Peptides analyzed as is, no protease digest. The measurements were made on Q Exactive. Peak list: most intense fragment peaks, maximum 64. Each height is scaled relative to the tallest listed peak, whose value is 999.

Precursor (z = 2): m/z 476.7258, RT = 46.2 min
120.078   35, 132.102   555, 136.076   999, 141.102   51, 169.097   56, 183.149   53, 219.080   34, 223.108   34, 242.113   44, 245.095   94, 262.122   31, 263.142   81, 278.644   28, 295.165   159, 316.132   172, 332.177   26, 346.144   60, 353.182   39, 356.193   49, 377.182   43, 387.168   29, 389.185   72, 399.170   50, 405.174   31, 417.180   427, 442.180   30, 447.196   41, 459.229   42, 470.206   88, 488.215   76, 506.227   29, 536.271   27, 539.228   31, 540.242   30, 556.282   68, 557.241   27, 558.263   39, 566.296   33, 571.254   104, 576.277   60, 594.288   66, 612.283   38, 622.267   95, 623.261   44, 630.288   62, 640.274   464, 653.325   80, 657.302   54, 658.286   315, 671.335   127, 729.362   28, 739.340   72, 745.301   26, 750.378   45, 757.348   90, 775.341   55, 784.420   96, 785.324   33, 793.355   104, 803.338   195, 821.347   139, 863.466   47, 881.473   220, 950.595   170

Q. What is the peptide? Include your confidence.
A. TPM(+15.99)APGSYL
Reliability: 0.99

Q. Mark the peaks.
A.
imm Y 136.076
y1 132.102
b7-H2O 640.274
b4 417.180
b7 658.286
b8-H2O 803.338
internal PM(+15.99)A 316.132
y2 295.165
b8 821.347
a8 793.355
b6 571.254
internal PM(+15.99) 245.095
b8-CH4SO 757.348
internal PM(+15.99)APG 470.206
a4 389.185
b7-CH4SO 594.288
a7 630.288
b3 346.144
b4-H2O 399.170
internal PGS 242.113
b4-CH4SO 353.182
internal M(+15.99)A 219.080
internal PGSY 405.174
y5 536.271
internal PM(+15.99)APGS 557.241
Probably mixed in: APLDSIHSL, charge 2, m/z 476.76; its peaks: b2 169.097, y3 356.193, y6 671.335, y7 784.420, y8 881.473